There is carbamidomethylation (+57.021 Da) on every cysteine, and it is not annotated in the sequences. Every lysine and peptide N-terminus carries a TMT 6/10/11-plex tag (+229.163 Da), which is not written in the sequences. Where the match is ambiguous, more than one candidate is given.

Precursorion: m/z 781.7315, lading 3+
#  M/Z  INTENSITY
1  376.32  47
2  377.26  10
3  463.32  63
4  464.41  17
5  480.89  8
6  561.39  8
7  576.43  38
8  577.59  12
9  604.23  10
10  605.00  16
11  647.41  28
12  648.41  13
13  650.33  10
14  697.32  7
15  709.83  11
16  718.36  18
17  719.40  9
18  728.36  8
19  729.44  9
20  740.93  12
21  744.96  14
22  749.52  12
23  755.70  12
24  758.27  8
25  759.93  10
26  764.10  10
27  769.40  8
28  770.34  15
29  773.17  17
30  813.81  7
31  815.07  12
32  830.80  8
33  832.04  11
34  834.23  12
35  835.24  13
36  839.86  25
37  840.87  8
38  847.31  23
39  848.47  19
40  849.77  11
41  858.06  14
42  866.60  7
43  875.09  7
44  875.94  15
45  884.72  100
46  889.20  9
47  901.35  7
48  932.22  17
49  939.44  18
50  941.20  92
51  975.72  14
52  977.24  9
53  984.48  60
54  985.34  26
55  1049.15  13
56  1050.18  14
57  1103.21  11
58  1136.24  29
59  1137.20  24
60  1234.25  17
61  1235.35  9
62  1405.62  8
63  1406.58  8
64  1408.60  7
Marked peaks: [(376.32, "y1"), (377.26, "y1 isotope"), (463.32, "y2"), (464.41, "y2 isotope"), (576.43, "y3"), (577.59, "y3 isotope"), (604.23, "y9 2+"), (647.41, "y4"), (648.41, "y4 isotope"), (697.32, "b10 2+"), (718.36, "b4"), (719.40, "b4 isotope"), (740.93, "b11 2+"), (813.81, "y13 2+"), (839.86, "b13-H2O 2+"), (847.31, "b5"), (884.72, "b14 2+"), (941.20, "b15 2+"), (984.48, "b16 2+")]
Match: LDFIESDSPCSSEALSK (confidence 0.99)
Modified residues: only the fixed ones | Formula: C95[13C]8H165N21[15N]2O36S | Matched intensity: 52% | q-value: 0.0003 | Protein: Eukaryotic translation initiation factor 4 gamma 3 (EIF4G3, O43432) | Protein positions: 1402-1418 | Measured neutral mass: 2342.173 Da | Residues the ladder does not order: L1-I4, S6-S8, P9-C10, S12-E13

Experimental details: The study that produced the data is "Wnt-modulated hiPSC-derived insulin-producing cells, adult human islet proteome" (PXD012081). The sample comes from Homo sapiens. Conditions of this sample: run type: fraction series; material: hiPSC-derived pancreatic endocrine cells and adult pancreatic islets (mixed in TMT pool); extract: basic pH reversed-phase peptide fraction. Proteins were subjected to digestion with trypsin. Acquired on Orbitrap Fusion with CID. Fragment tolerance: 0.5 m/z.